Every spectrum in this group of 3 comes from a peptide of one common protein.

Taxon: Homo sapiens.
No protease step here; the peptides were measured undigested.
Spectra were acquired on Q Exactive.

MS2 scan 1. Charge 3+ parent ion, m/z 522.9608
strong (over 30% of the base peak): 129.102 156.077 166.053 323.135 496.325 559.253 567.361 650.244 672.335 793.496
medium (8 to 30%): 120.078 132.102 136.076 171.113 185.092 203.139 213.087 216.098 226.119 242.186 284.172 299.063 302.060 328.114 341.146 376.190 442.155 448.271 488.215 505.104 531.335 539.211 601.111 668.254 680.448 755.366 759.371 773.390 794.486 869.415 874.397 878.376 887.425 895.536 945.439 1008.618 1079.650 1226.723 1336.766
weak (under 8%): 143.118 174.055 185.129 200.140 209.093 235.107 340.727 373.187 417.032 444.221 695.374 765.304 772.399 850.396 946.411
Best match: DPQFALTNIAVLKH (0.98)
Explained peaks:
- 567.361: y(5)
- 156.077: y(1)
- 672.335: b(6)
- 559.253: b(5)
- 496.325: y(4)
- 323.135: b(3)-H2O
- 1008.618: y(9)
- 185.092: a(2)
- 895.536: y(8)
- 755.366: b(7)-H2O
- 242.186: int(LK)
- 680.448: y(6)
- 488.215: b(4)
- 869.415: b(8)-H2O
- 1079.650: y(10)
- 794.486: y(7)
- 341.146: b(3)
- 1226.723: y(11)
- 887.425: b(8)
- 448.271: y(8)(2+)
- 120.078: immonium F
- 1336.766: y(12)-H2O
- 284.172: y(2)
- 213.087: b(2)
- 773.390: b(7)
- 171.113: int(AV)
- 226.119: int(PQ)
- 216.098: int(TN)
- 185.129: int(AL)
- 143.118: int(AV-CO)
- 340.727: y(6)(2+)
- 373.187: int(PQF)
- 444.221: int(PQFA)

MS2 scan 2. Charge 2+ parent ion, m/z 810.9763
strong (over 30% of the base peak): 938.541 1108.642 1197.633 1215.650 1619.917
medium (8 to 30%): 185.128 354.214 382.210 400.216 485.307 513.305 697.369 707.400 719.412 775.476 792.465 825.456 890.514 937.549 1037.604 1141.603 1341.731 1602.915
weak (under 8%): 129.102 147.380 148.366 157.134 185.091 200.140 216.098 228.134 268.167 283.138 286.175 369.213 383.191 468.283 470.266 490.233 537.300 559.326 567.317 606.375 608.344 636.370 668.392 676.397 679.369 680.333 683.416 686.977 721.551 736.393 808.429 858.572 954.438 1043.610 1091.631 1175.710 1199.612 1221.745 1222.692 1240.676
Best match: ALTNIAVLKHNLNSL (0.99)
Explained peaks:
- 1108.642: y(10)
- 938.541: y(8)
- 1037.604: y(9)
- 400.216: b(4)
- 697.369: y(6)
- 185.128: b(2)
- 382.210: b(4)-H2O
- 513.305: b(5)
- 485.307: a(5)
- 825.456: y(7)
- 1221.745: y(11)
- 1091.631: y(10)-NH3
- 157.134: a(2)
- 808.429: y(7)-NH3
- 1175.710: b(11)
- 668.392: y(12)(2+)
- 680.333: y(6)-NH3
- 383.191: b(4)-NH3
- 567.317: b(6)-NH3
- 683.416: b(7)
- 268.167: b(3)-H2O
- 286.175: b(3)
- 636.370: b(12)-NH3(2+)

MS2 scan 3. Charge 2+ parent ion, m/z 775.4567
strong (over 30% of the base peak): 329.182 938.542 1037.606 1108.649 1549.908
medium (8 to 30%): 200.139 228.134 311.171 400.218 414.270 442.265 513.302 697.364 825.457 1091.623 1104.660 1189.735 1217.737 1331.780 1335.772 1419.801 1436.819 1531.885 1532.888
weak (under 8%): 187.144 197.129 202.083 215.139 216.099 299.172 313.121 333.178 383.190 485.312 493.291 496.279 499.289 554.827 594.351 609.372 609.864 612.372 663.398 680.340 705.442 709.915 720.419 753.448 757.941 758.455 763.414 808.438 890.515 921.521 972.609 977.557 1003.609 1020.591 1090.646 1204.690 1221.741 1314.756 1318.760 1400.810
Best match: LTNIAVLKHNLNSL (0.99)
Explained peaks:
- 1549.908: precursor
- 1108.649: y(10)
- 1037.606: y(9)
- 938.542: y(8)
- 329.182: b(3)
- 1335.772: y(12)
- 697.364: y(6)
- 825.457: y(7)
- 1436.819: y(13)
- 1104.660: b(10)
- 414.270: a(4)
- 311.171: b(3)-H2O
- 1091.623: y(10)-NH3
- 1419.801: y(13)-NH3
- 1331.780: b(12)
- 442.265: b(4)
- 200.139: int(NI-CO)
- 1189.735: a(11)
- 513.302: b(5)
- 1217.737: b(11)
- 400.218: int(TNIA)
- 228.134: int(NI)
- 612.372: b(6)
- 1221.741: y(11)
- 1400.810: b(13)-H2O
- 215.139: b(2)
- 1020.591: y(9)-NH3
- 187.144: a(2)
- 921.521: y(8)-NH3
- 1090.646: y(10)-H2O
- 333.178: y(3)
- 709.915: b(13)(2+)
- 808.438: y(7)-NH3
- 299.172: int(NIA)
- 1314.756: b(12)-NH3
- 216.099: int(TN)
- 680.340: y(6)-NH3
- 485.312: a(5)
- 496.279: b(5)-NH3
- 493.291: int(LKHN)
- 197.129: b(2)-H2O
- 554.827: y(10)(2+)
- 1318.760: y(12)-NH3
- 609.372: b(11)(2+)
- 202.083: int(NS)

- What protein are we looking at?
  HLA class II histocompatibility antigen, DQ alpha 1 chain (HLA-DQA1, P01909).

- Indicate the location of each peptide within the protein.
  DPQFALTNIAVLKH (80-93), ALTNIAVLKHNLNSL (84-98), LTNIAVLKHNLNSL (85-98).

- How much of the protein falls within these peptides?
  They cover 19 of 254 residues (7%).